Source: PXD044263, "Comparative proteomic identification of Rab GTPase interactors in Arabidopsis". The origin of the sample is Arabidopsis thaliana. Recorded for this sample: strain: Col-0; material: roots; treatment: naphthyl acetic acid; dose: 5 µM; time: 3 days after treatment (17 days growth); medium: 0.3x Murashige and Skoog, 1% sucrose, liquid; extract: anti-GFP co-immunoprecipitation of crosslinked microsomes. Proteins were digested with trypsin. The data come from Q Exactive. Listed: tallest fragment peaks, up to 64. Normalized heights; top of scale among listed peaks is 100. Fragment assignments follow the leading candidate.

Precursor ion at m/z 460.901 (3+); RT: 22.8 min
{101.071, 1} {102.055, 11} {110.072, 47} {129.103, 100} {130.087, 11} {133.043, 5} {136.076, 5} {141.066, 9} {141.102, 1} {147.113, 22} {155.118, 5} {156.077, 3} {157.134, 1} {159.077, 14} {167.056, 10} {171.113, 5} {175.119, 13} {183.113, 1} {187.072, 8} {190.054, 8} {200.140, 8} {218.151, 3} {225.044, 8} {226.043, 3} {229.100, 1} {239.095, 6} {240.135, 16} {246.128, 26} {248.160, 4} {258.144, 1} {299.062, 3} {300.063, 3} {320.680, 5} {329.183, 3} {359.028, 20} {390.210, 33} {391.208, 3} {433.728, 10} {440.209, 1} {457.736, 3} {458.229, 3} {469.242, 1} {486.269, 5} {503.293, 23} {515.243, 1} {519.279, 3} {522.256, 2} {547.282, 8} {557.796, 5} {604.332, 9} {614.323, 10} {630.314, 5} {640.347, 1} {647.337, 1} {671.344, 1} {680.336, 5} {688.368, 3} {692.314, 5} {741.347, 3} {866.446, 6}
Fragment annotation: y1 +R 175.119 | y4 +GAS 390.210 | y5 +L 503.293 | y6 +H 640.347 | y6++ 320.680 | y8 +PE 866.446 | y8++ 433.728 | y9++ +A 469.242 | b2 +GE 187.072 | b5 +EKA 515.243 | b7 +PE 741.347 | y5-NH3 486.269 | a2 159.077 | int. EKA 329.183 | immonium E 102.055 | immonium H 110.072
Assignment: GEEKAPEHLGASR [99%]
Modified residues: none
Explained intensity: 34%
Cleavages seen: 7 of 12
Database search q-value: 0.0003
Protein match: Guanosine nucleotide diphosphate dissociation inhibitor 2 (GDI2, O24653)
Position in protein: 57-69
Taxon: Arabidopsis thaliana